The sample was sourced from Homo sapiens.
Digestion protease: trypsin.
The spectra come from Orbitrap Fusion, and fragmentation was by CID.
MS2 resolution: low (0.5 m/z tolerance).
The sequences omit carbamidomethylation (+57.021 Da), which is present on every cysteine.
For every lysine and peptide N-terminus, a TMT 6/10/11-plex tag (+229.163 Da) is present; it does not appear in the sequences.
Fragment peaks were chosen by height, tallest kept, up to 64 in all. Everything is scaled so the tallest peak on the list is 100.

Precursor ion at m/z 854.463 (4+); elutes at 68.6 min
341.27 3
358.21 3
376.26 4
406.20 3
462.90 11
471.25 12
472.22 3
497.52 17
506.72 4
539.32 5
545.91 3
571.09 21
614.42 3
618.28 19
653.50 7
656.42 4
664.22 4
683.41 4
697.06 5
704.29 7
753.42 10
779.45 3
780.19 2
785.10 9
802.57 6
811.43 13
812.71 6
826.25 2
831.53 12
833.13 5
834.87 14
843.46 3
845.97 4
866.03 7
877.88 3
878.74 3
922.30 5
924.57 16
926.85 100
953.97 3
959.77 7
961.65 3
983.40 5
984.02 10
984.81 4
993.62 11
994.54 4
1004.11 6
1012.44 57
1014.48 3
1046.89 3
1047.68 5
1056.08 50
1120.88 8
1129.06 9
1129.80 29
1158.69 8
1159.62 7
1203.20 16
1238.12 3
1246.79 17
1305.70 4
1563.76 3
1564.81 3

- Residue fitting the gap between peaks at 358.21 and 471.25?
  Measured gap 113.04 versus residue mass 113.08: a match to leucine or isoleucine (L/I).

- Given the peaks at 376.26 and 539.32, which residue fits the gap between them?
  Spacing 163.06 -> tyrosine (Y), residue mass 163.06.

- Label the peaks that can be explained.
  [(376.26, "y1"), (539.32, "y2"), (545.91, "y7(2+)"), (614.42, "y8(2+)"), (785.10, "y11(2+)"), (834.87, "y12(2+)"), (926.85, "y14(2+)"), (618.28, "y14(3+)"), (984.02, "y15(2+)"), (1012.44, "y16(2+)"), (1129.06, "y18(2+)"), (753.42, "y18(3+)"), (358.21, "b1"), (471.25, "b2"), (683.41, "b4"), (811.43, "b5"), (924.57, "b6"), (462.90, "b6(2+)"), (1158.69, "b8"), (1305.70, "b9"), (1563.76, "b12"), (993.62, "b7-H2O"), (472.22, "b2 iso1"), (1159.62, "b8 iso1"), (1564.81, "b12 iso1")]

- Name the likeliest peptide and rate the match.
  #1 QLPDQISFFSGNPSVEIVHGIMHLYK, probability 0.99